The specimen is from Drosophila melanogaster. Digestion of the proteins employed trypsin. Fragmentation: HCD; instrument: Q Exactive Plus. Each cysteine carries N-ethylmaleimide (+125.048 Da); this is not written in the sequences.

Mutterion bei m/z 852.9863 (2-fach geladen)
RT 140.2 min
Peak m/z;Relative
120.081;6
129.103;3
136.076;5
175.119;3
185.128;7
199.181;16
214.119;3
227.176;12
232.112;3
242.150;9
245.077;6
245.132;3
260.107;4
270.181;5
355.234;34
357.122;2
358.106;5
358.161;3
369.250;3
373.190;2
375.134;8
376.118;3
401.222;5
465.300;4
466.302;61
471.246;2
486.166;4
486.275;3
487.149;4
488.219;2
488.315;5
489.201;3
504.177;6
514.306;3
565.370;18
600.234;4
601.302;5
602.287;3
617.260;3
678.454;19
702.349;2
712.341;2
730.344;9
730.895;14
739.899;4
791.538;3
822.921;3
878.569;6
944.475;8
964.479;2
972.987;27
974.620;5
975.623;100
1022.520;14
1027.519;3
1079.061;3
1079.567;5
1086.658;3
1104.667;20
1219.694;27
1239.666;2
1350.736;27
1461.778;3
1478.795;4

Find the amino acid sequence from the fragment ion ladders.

The precursor at m/z 852.9863 with charge 2+ has a neutral mass of 1703.958 Da.

y ladder, starting at 19.018 for water plus a proton, read from the C-terminus:
y1 185.128: +166.110 = R(+10.01)
y3 369.250: +184.122 = a gap that fits A + L/I (order open)
y4 466.302: +97.052 = P
y5 565.370: +99.068 = V
y6 678.454: +113.084 = L/I
y7 791.538: +113.084 = L/I
y8 878.569: +87.031 = S
y9 975.623: +97.054 = P
y10 1104.667: +129.044 = E
y11 1219.694: +115.027 = D
y12 1350.736: +131.042 = M
y13 1478.795: +128.059 = Q
Last y ion to MH+: 226.17 = perhaps L/I + L/I

b series, N-terminal end first, starting from the mass of a proton (1.007):
b2 227.176: +226.169 = perhaps L/I + L/I
b3 355.234: +128.058 = Q
b4 486.275: +131.041 = M
b5 601.302: +115.027 = D
b6 730.344: +129.042 = E
b 1027.519: +297.175 = a gap, left open
b 1239.666: +212.147 = a gap that fits L/I + V (order open)

The steps fix {226.169}QMDEPSLLVP{184.122}R[Label:13C(6)15N(4)], where a mass stands for residues that they leave open. L is written for L/I.

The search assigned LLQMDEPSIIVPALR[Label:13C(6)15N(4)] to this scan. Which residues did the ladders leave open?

The gap of 226.169 is LL, calculated 226.168.
The gap of 184.122 is AL, calculated 184.121.
Its calculated mass is 1703.952 Da, and the precursor gives 1703.958.

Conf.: 0.99
Peak annotations:
185.128  y1
199.181  a2
227.176  b2
232.112  int QM-28
242.150  int LQ
245.077  int DE
260.107  int QM
355.234  b3
358.106  int MDE-18
369.250  y3
373.190  int LQM
375.134  int QMD
376.118  int MDE
466.302  y4
486.275  b4
488.219  int LQMD
488.315  y9(2+)
504.177  int QMDE
565.370  y5
601.302  b5
678.454  y6
702.349  a6
730.344  b6
730.895  y13-18(2+)
739.899  y13(2+)
791.538  y7
878.569  y8
975.623  y9
1027.519  b9
1086.658  y10-18
1104.667  y10
1219.694  y11
1239.666  b11
1350.736  y12
1461.778  y13-17
1478.795  y13